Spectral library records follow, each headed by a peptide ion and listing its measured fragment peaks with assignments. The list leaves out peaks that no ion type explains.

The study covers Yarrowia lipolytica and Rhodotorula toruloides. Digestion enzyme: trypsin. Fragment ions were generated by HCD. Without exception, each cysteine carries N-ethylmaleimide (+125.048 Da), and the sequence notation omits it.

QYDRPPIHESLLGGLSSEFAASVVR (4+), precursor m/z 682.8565
- 120.080[57] "immonium F"
- 175.117[18] "y1"
- 199.069[9] "internal ES-H2O"
- 217.082[9] "internal ES"
- 274.187[10] "y2"
- 373.253[12] "y3"
- 460.286[43] "y4"
- 531.324[77] "y5"
- 602.360[77] "y6"
- 612.293[20] "b10++"
- 659.826[10] "b11-H2O++"
- 725.376[26] "b12++"
- 749.428[82] "y7"
- 773.889[12] "b14-NH3++"
- 782.397[100] "b14++"
- 838.941[49] "b15++"
- 873.450[30] "b16-H2O++"
- 878.472[16] "y8"
- 882.458[40] "b16++"
- 916.969[37] "b17-H2O++"
- 965.493[17] "y9"
- 981.485[35] "b18-H2O++"
- 990.493[79] "b18++"
Confidence: 99%

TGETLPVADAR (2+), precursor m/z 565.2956
- 131.080[2] "a2"
- 159.075[8] "b2"
- 175.118[2] "y1"
- 187.070[2] "internal GE"
- 187.143[2] "internal TL-CO"
- 213.086[2] "internal ET-H2O"
- 215.138[3] "internal TL"
- 231.096[3] "internal ET"
- 246.155[15] "y2"
- 270.107[4] "b3-H2O"
- 288.118[11] "b3"
- 314.673[5] "y6++"
- 371.155[10] "b4-H2O"
- 383.192[3] "internal PVAD"
- 389.167[8] "b4"
- 432.218[3] "y4"
- 474.255[6] "a5"
- 484.240[11] "b5-H2O"
- 502.251[5] "b5"
- 531.290[3] "y5"
- 556.291[3] "prec-H2O++"
- 628.341[100] "y6"
- 741.425[13] "y7"
- 842.474[15] "y8"
- 971.511[3] "y9"
- 1028.542[2] "y10"
Confidence: 99%